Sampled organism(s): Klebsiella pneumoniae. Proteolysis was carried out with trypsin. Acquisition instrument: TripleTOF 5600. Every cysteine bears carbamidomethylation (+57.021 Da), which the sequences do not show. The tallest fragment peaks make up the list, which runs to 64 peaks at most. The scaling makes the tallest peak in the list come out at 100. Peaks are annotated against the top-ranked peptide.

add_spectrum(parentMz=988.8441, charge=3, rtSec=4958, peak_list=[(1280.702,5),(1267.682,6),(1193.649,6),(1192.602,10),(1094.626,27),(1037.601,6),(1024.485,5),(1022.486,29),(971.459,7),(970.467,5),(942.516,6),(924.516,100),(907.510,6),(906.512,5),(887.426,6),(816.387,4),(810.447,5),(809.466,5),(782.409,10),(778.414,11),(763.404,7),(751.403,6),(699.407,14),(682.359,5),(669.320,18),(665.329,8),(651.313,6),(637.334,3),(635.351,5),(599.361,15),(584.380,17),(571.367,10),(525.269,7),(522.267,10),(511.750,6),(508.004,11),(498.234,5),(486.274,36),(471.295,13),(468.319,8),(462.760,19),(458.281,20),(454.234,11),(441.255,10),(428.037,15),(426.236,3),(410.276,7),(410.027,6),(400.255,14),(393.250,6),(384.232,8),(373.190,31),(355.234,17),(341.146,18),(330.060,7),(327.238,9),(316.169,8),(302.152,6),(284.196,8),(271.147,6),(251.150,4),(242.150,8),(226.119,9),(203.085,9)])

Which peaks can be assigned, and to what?
498.234 is y4; 682.359 is y6 +LA; 1022.486 is y9 +PQD; 511.750 is y9²⁺; 1192.602 is y11 +GI; 203.085 is b2 +MA; 316.169 is b3 +L; 373.190 is b4 +G; 486.274 is b5 +I; 599.361 is b6 +L; 1267.682 is b13; 400.255 is y4-H3PO4; 471.295 is y5-H3PO4; 584.380 is y6-H3PO4; 665.329 is y6-NH3; 699.407 is y7-H3PO4; 924.516 is y9-H3PO4; 462.760 is y9-H3PO4²⁺; 1037.601 is y10-H3PO4; 1094.626 is y11-H3PO4; 637.334 is y12-H2O²⁺; 458.281 is a5; 571.367 is a6; 226.119 is internal PQ; 242.150 is internal ALG; 284.196 is internal LGI; 341.146 is internal PQD; 355.234 is internal ALGI; 454.234 is internal IPQD; 525.269 is internal PQDLA

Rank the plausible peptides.
MALGILPLGTANDFATSVGIPQDLAS[+79.9663]ALK
Chance of being right: 99%

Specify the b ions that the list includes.
b2, b3, b4, b5, b6 and b13.